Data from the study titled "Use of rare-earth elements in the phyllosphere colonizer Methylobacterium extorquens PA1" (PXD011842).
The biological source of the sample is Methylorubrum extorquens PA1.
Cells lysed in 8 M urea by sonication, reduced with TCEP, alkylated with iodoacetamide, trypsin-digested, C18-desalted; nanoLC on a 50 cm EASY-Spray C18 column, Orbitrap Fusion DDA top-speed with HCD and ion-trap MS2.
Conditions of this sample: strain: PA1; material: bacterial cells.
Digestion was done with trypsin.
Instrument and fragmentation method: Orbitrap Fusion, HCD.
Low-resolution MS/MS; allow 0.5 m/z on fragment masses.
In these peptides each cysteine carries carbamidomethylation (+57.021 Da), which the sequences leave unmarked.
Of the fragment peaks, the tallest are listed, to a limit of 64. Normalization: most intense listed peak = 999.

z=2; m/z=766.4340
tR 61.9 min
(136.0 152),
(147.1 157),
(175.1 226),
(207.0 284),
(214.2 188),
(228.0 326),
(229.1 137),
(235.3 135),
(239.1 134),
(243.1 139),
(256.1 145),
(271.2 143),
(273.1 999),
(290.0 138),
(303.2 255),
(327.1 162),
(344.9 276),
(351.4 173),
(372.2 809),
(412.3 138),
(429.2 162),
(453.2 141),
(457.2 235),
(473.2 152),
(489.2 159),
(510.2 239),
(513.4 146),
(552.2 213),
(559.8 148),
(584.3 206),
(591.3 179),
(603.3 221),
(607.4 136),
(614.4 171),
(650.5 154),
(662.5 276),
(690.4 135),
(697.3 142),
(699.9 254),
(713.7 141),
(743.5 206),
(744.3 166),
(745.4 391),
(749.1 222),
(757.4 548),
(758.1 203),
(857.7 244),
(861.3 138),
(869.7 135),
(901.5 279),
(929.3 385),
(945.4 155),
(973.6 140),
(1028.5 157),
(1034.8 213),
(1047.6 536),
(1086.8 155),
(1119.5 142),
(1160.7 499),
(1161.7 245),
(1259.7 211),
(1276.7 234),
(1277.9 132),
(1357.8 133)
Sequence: VRAFEEQLLGTLR 0.99
Modifications: none | Chemical formula: C68H114N20O20 | Precursor mass error: +1.1 ppm | Matched intensity: 30% | Source protein: ATP synthase subunit alpha (atpA, A9W2R3) | Species: Methylorubrum extorquens
Fragment ions: 175.1 y1, 929.3 y8, 1276.7 y11, 256.1 b2, 327.1 b3, 603.3 b5, 973.6 b8, 1357.8 b12, 271.2 y2-NH3, 372.2 y3-NH3, 429.2 y4-NH3, 1259.7 y11-NH3, 239.1 b2-NH3, 457.2 b4-NH3, 228.0 a2, 757.4 parent-H2O^2, 1277.9 y11 isotope